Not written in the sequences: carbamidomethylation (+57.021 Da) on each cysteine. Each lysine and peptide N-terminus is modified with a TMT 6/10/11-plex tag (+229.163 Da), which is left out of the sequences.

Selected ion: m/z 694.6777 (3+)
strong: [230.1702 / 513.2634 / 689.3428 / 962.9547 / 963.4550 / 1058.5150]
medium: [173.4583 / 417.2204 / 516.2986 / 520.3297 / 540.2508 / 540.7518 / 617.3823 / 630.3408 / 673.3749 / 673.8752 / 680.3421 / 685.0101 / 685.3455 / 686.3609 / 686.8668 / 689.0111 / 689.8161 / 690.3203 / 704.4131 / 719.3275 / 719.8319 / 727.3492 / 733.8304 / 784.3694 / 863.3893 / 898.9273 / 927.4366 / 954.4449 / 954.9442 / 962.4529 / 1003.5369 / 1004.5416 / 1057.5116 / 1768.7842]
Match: GTQNPSQDQGNSPSGK + a sodium ion in place of a proton (+21.982 Da) (site open) - possible
Precursor neutral mass: 2081.011 Da
Interpreted peaks:
m/z 230.1702: tag ion
m/z 516.2986: b3
m/z 520.3297: y3
m/z 617.3823: y4
m/z 630.3408: b4
m/z 704.4131: y5
m/z 1003.5369: y8
m/z 1004.5416: y8 M+1

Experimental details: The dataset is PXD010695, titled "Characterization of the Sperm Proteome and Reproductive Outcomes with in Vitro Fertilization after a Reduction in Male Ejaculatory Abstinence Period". Biological source: Homo sapiens. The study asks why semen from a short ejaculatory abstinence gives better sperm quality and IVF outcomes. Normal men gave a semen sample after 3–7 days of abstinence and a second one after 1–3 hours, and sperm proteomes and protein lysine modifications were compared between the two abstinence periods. Experimental condition: material: sperm from semen; clinical group: normal. Digestion enzyme: trypsin. Spectra were recorded on Orbitrap Fusion using HCD fragmentation.